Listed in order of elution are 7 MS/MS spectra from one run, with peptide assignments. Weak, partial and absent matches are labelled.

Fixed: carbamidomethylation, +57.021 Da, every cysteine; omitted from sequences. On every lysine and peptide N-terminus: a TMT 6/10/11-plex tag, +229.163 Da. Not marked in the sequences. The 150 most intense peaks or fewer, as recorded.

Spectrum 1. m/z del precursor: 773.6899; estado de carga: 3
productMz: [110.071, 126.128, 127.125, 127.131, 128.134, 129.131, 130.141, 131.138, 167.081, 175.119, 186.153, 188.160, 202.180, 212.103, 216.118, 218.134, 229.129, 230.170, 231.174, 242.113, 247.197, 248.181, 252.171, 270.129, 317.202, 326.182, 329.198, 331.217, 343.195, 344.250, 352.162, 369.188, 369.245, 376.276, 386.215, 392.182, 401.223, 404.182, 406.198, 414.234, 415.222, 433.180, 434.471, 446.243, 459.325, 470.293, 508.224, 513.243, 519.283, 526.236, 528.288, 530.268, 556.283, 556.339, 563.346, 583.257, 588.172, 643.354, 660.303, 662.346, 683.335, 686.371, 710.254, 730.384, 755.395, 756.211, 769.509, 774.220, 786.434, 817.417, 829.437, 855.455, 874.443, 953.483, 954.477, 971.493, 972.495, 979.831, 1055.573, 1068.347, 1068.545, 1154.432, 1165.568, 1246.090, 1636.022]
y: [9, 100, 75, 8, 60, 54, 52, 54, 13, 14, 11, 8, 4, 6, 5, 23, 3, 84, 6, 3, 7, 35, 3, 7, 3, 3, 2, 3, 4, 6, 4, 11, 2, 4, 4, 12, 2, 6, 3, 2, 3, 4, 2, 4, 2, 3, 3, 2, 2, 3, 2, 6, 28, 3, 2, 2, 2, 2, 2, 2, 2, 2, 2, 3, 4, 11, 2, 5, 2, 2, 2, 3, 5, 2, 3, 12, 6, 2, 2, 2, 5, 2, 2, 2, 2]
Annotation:
126.128  reporter ion
127.125  reporter ion
127.131  reporter ion
128.134  reporter ion
129.131  reporter ion
130.141  reporter ion
131.138  reporter ion
175.119  y(1)
230.170  whole tag
231.174  whole tag iso1
242.113  internal PGS
343.195  b(4)-H3PO4++
369.188  y(3)-NH3
386.215  y(3)
392.182  b(4)++
459.325  a(2)
470.293  b(2)-NH3
513.243  y(5)-NH3
530.268  y(5)
556.339  b(3)-H3PO4
643.354  y(6)
730.384  y(7)
786.434  b(5)-H3PO4
817.417  y(8)
874.443  y(9)
953.483  y(10)-H2O
971.493  y(10)
972.495  y(10) iso1
1068.545  y(11)
ID: RTS(ph)ETSIS(ph)PPGSSIGSPNR
Chance of being right: 65%
Also possible: RT(ph)SETSIS(ph)PPGSSIGSPNR (15%); RTS(ph)ETS(ph)ISPPGSSIGSPNR (10%)
The fragments leave the site open.
Protein match: Actin-binding LIM protein 3 (ABLIM3, O94929)
Position in protein: 275-293

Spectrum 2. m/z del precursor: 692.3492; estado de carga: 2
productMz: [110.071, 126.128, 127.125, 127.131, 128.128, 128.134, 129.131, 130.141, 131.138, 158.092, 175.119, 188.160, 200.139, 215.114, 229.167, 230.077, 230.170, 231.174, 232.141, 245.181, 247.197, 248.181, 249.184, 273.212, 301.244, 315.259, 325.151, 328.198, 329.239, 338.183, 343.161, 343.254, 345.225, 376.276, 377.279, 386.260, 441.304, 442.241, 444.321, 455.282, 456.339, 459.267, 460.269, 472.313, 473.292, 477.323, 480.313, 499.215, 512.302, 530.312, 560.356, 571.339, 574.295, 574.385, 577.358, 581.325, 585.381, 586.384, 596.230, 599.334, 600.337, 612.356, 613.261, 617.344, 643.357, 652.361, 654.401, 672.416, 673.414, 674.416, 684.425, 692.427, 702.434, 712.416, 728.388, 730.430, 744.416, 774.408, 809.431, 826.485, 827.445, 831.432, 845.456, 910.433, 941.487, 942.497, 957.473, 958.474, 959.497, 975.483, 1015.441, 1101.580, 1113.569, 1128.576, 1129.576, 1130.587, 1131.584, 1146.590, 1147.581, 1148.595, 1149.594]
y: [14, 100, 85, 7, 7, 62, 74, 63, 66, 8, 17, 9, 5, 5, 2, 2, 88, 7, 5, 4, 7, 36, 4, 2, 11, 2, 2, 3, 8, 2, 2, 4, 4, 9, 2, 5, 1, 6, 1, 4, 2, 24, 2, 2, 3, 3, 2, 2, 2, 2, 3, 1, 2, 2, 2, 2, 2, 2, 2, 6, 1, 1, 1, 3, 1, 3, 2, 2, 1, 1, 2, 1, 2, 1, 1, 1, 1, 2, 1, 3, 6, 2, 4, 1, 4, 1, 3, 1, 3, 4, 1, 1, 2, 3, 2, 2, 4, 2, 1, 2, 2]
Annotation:
126.128  reporter ion
127.125  reporter ion
127.131  reporter ion
128.128  reporter ion
128.134  reporter ion
129.131  reporter ion
130.141  reporter ion
131.138  reporter ion
158.092  y(1)-NH3
175.119  y(1)
215.114  y(2)-NH3
230.170  whole tag
231.174  whole tag iso1
232.141  y(2)
301.244  a(1)
328.198  y(3)-NH3
329.239  b(1)
343.161  internal LDN
345.225  y(3)
386.260  b(2)
442.241  y(4)-NH3
455.282  b(3)-H3PO4
459.267  y(4)
460.269  y(4) iso1
512.302  b(4)-H3PO4
574.295  y(5)
599.334  b(5)-H3PO4
600.337  b(5)-H3PO4 iso1
643.357  precursor-H3PO4++
712.416  b(6)-H3PO4
774.408  y(7)
827.445  b(7)-H3PO4
831.432  y(8)
941.487  b(8)-H3PO4
942.497  b(8)-H3PO4 iso1
957.473  y(10)-H3PO4
958.474  y(10)-H3PO4 iso1
ID: VGS(ph)GSLDNLGR
Chance of being right: 80%
Also possible: VGSGS(ph)LDNLGR (10%)
The fragments leave the site open.
Protein match: Liprin-alpha-1 (PPFIA1, Q13136)
Position in protein: 664-674

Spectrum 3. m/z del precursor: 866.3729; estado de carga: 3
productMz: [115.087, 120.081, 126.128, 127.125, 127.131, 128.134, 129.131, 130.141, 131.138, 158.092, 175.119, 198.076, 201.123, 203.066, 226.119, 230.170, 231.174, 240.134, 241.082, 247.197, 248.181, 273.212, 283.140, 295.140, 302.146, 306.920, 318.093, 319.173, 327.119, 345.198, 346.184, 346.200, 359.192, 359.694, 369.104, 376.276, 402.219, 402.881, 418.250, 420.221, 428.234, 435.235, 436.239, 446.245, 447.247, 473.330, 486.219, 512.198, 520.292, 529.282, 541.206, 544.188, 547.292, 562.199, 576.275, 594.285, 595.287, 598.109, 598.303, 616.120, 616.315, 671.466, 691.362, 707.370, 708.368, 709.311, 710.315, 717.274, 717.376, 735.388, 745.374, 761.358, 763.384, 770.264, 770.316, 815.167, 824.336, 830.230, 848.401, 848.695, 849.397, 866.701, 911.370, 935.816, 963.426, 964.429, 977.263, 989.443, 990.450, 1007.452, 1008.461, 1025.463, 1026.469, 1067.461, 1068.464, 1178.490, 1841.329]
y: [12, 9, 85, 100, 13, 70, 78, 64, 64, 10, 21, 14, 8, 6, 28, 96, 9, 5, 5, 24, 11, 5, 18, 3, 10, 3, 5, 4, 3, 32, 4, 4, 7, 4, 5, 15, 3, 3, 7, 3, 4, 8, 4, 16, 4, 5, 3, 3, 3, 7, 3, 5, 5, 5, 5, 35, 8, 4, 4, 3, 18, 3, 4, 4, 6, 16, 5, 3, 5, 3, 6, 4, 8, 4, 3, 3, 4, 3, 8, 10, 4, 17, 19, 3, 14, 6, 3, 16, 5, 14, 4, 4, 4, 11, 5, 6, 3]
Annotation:
120.081  imm F
126.128  reporter ion
127.125  reporter ion
127.131  reporter ion
128.134  reporter ion
129.131  reporter ion
130.141  reporter ion
131.138  reporter ion
158.092  y(1)-NH3
175.119  y(1)
230.170  whole tag
231.174  whole tag iso1
283.140  internal PQG
302.146  y(3)-NH3
318.093  internal SDD
319.173  y(3)
345.198  b(1)
346.200  b(1) iso1
418.250  a(2)
420.221  y(4)
428.234  b(2)-H2O
446.245  b(2)
447.247  b(2) iso1
529.282  b(3)-H2O
547.292  b(3)
576.275  y(6)-H2O
594.285  y(6)
595.287  y(6) iso1
616.315  b(4)-H2O
709.311  y(7)
710.315  y(7) iso1
763.384  b(5)-H2O
824.336  y(8)
911.370  y(9)
1007.452  b(7)-H2O
1008.461  b(7)-H2O iso1
1025.463  b(7)
1026.469  b(7) iso1
1067.461  y(11)
1068.464  y(11) iso1
1178.490  y(12)-NH3
ID: DTTSFEDIS(ph)PQGVSDDSSTGSR
Chance of being right: 85%
Also possible: DTTS(ph)FEDISPQGVSDDSSTGSR (15%)
The fragments leave the site open.
Molecular formula: C99[13C]4H163N27[15N]O48P
Matched intensity: 72%
Cleavages seen: 12 of 21
Protein match: Girdin (CCDC88A, Q3V6T2)
Position in protein: 1558-1579

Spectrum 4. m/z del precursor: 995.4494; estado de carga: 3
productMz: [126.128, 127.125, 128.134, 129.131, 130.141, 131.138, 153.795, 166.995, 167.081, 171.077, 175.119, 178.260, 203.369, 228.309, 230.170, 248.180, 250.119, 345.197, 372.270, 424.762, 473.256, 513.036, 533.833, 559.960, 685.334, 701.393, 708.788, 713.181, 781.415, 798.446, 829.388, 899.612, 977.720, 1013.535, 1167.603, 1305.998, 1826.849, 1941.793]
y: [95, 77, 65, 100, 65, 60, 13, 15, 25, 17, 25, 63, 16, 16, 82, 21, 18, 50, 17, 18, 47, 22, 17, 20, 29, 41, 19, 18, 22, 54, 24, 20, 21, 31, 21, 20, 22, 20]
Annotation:
126.128  reporter ion
127.125  reporter ion
128.134  reporter ion
129.131  reporter ion
130.141  reporter ion
131.138  reporter ion
175.119  y(1)
230.170  whole tag
345.197  b(1)
473.256  b(2)
685.334  b(4)
701.393  y(7)
781.415  y(8)-NH3
798.446  y(8)
829.388  b(6)
1013.535  y(10)
ID: DQPDGSS(ph)LS(ph)PAQSPSQSQPPAASSLR
Chance of being right: 30%
Also possible: DQPDGSSLS(ph)PAQS(ph)PSQSQPPAASSLR (20%); DQPDGSS(ph)LSPAQS(ph)PSQSQPPAASSLR (15%); DQPDGSSLS(ph)PAQSPS(ph)QSQPPAASSLR (10%)
The fragments leave the site open.

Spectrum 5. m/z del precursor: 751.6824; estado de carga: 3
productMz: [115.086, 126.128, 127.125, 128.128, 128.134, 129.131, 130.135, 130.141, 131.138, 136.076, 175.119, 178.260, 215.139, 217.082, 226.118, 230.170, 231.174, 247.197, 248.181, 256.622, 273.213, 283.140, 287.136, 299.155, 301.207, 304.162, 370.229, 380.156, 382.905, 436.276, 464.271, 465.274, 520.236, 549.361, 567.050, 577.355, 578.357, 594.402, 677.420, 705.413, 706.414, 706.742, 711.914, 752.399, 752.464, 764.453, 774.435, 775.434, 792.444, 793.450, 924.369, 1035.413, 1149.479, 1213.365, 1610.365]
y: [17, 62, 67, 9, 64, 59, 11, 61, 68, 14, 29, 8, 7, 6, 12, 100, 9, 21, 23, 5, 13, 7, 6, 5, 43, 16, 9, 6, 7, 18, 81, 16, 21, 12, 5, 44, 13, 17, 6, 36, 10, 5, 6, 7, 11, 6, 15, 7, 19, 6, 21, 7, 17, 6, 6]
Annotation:
126.128  reporter ion
127.125  reporter ion
128.128  reporter ion
128.134  reporter ion
129.131  reporter ion
130.135  reporter ion
130.141  reporter ion
131.138  reporter ion
136.076  imm Y
175.119  y(1)
215.139  internal IT
217.082  internal SE
226.118  internal PQ
230.170  whole tag
231.174  whole tag iso1
273.213  a(1)
283.140  internal PQG
287.136  y(2)-NH3
301.207  b(1)
304.162  y(2)
436.276  a(2)
464.271  b(2)
465.274  b(2) iso1
520.236  y(4)
549.361  a(3)
577.355  b(3)
578.357  b(3) iso1
677.420  a(4)
705.413  b(4)
706.414  b(4) iso1
764.453  a(5)
774.435  b(5)-H2O
775.434  b(5)-H2O iso1
792.444  b(5)
793.450  b(5) iso1
924.369  y(8)-H3PO4
1149.479  y(10)-H3PO4
ID: AYLQSITPQGYS(ph)DSEER
Chance of being right: 95%
Molecular formula: C91[13C]4H147N23[15N]O37P
Matched intensity: 86%
Cleavages seen: 8 of 16
Protein match: Zinc finger E-box-binding homeobox 2 (ZEB2, O60315)
Position in protein: 1111-1127

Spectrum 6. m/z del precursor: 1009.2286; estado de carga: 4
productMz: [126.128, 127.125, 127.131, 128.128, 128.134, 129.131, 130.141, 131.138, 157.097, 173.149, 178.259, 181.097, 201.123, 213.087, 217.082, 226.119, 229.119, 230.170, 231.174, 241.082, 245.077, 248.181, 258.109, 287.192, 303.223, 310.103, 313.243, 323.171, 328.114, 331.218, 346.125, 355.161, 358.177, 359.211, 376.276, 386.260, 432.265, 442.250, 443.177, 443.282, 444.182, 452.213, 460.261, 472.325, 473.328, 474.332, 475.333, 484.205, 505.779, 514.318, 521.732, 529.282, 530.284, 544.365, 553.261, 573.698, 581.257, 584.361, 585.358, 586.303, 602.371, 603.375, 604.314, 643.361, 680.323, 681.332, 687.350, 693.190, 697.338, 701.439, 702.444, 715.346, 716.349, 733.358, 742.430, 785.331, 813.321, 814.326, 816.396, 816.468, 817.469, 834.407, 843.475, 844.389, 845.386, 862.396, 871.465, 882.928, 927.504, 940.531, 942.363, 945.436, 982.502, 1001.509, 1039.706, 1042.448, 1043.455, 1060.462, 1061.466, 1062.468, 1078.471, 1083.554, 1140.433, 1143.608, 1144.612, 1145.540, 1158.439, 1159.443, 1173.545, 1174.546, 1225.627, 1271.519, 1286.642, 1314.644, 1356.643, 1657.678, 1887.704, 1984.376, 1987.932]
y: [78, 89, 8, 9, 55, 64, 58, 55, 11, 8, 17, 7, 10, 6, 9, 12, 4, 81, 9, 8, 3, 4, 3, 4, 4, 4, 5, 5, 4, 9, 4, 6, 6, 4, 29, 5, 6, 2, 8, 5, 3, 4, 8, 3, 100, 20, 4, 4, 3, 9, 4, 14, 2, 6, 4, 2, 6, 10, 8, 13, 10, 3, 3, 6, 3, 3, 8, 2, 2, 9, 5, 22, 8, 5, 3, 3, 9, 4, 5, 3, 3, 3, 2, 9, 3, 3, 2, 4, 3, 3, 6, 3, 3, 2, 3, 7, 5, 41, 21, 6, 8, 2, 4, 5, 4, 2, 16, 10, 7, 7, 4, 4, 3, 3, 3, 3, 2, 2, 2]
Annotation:
126.128  reporter ion
127.125  reporter ion
127.131  reporter ion
128.128  reporter ion
128.134  reporter ion
129.131  reporter ion
130.141  reporter ion
131.138  reporter ion
201.123  internal DL-CO
217.082  internal TD
226.119  internal PQ
229.119  internal DL
230.170  whole tag
231.174  whole tag iso1
245.077  internal ED
258.109  internal QE
303.223  a(1)
323.171  internal PPQ
328.114  internal ETD-H2O
331.218  b(1)
346.125  internal ETD
355.161  internal PQE
376.276  y(1)
432.265  a(2)
442.250  b(2)-H2O
443.177  internal PTED
444.182  internal PTED iso1
452.213  internal PPQE
460.261  b(2)
473.328  y(2)
474.332  y(2) iso1
475.333  y(2) iso2
484.205  internal PQEE
529.282  b(3)-H3PO4
530.284  b(3)-H3PO4 iso1
544.365  internal VKS
581.257  internal PPQEE
584.361  y(3)-H2O
586.303  b(4)-H3PO4
602.371  y(3)
603.375  y(3) iso1
680.323  internal PPQEEV
701.439  y(4)
702.444  y(4) iso1
715.346  b(5)-H3PO4
716.349  b(5)-H3PO4 iso1
785.331  a(5)
813.321  b(5)
814.326  b(5) iso1
816.468  y(5)
817.469  y(5) iso1
844.389  b(6)-H3PO4
845.386  b(6)-H3PO4 iso1
927.504  y(6)-H2O
940.531  internal PQEEVK
942.363  b(6)
945.436  b(7)-H3PO4
1060.462  b(8)-H3PO4
1061.466  b(8)-H3PO4 iso1
1062.468  b(8)-H3PO4 iso2
1140.433  b(8)-H2O
1143.608  y(8)
1144.612  y(8) iso1
1158.439  b(8)
1159.443  b(8) iso1
1173.545  b(9)-H3PO4
1174.546  b(9)-H3PO4 iso1
1271.519  b(9)
1286.642  b(10)-H3PO4
ID: TES(ph)GEETDLIS(ph)PPQEEVKSSEPTEDVEPK
Chance of being right: 75%
Also possible: TES(ph)GEETDLISPPQEEVKSS(ph)EPTEDVEPK (10%); TES(ph)GEETDLISPPQEEVKS(ph)SEPTEDVEPK (10%)
The fragments leave the site open.
Protein match: Trans-Golgi network integral membrane protein 2 (TGOLN2, O43493)
Position in protein: 296-324

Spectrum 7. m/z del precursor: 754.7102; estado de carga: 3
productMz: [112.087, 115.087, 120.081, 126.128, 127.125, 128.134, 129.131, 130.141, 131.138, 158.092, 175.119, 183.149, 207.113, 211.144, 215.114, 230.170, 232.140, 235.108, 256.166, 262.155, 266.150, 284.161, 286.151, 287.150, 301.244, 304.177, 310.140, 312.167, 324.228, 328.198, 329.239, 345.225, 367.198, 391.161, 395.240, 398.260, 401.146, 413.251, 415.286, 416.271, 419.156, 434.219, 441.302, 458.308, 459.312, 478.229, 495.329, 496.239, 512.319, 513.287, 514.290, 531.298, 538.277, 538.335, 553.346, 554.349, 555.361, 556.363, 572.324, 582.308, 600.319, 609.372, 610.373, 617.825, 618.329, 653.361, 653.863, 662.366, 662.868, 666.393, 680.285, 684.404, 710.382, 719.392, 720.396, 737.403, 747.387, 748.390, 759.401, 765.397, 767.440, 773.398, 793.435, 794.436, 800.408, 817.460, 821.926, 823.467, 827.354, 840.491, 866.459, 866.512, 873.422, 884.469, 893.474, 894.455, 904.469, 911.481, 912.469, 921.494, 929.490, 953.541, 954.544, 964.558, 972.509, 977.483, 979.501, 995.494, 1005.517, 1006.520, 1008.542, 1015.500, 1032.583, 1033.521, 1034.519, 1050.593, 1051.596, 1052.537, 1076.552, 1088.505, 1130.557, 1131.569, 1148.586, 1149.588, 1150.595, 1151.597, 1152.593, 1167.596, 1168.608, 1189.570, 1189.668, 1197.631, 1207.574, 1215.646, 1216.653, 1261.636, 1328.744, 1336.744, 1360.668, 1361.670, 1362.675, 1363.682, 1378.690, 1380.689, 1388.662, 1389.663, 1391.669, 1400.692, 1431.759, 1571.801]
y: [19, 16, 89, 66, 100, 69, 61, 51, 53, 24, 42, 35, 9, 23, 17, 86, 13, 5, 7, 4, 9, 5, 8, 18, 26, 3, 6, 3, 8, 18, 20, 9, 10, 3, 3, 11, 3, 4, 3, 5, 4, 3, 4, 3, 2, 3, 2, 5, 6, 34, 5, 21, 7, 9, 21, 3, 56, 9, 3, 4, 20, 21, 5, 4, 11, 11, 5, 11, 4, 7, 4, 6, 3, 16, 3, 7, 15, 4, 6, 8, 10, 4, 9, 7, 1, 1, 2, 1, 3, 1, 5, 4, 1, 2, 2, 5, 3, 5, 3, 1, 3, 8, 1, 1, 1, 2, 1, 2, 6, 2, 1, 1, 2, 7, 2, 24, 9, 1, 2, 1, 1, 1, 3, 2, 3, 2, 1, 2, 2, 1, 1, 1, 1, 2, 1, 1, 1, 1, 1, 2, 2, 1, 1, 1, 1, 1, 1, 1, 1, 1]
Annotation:
112.087  imm R-NH3
120.081  imm F
126.128  reporter ion
127.125  reporter ion
128.134  reporter ion
129.131  reporter ion
130.141  reporter ion
131.138  reporter ion
158.092  y(1)-NH3
175.119  y(1)
183.149  internal PI-CO
207.113  internal SF-CO
211.144  internal PI
215.114  y(2)-NH3
230.170  whole tag
232.140  y(2)
235.108  internal SF
301.244  a(1)
304.177  internal FR
324.228  internal PIL
328.198  y(3)-NH3
329.239  b(1)
345.225  y(3)
398.260  b(2)-H2O
416.271  b(2)
458.308  y(4)
513.287  b(3)-H2O
514.290  b(3)-H2O iso1
531.298  b(3)
538.277  internal SFFR
538.335  y(5)-NH3
555.361  y(5)
556.363  y(5) iso1
600.319  b(4)-H2O
617.825  b(9)-H3PO4++
618.329  b(4)
666.393  y(6)-H2O
684.404  y(6)
737.403  a(5)
747.387  b(5)-H2O
748.390  b(5)-H2O iso1
765.397  b(5)
767.440  y(7)-CH4SO
866.512  y(8)-CH4SO
884.469  a(6)
894.455  b(6)-H2O
912.469  b(6)
1130.557  y(10)-CH4SO
1131.569  precursor++
1148.586  b(8)-NH3
1149.588  b(8)-NH3 iso1
1150.595  b(8)-NH3 iso2
1151.597  b(8)-NH3 iso3
ID: VSDSFFRPS(ph)VM(ox)EPILGR
Chance of being right: 98%
Molecular formula: C95[13C]4H158N24[15N]O31PS
Matched intensity: 73%
Cleavages seen: 12 of 16
Protein match: Perilipin-1 (PLIN1, O60240)
Position in protein: 496-512

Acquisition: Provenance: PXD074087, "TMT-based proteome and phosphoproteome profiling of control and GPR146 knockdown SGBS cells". Organism(s): Homo sapiens. Urea lysis, TCEP/chloroacetamide, Lys-C/trypsin digestion, HLB desalting; TiO2 phosphopeptide enrichment; TMT6plex labelling, pooling, high-pH RP fractionation; nLC1000 with 50 cm EasySpray C18, 70 min gradient, Orbitrap Fusion Lumos DDA positive mode, HCD. Experimental condition: strain: SGBS; material: preadipocyte cells; extract: TiO2-enriched phosphopeptides; multiplexed conditions: control and GPR146 knockdown, 3 replicates each. Enzyme used for proteolysis: trypsin. Data were collected with HCD fragmentation on Orbitrap Fusion Lumos.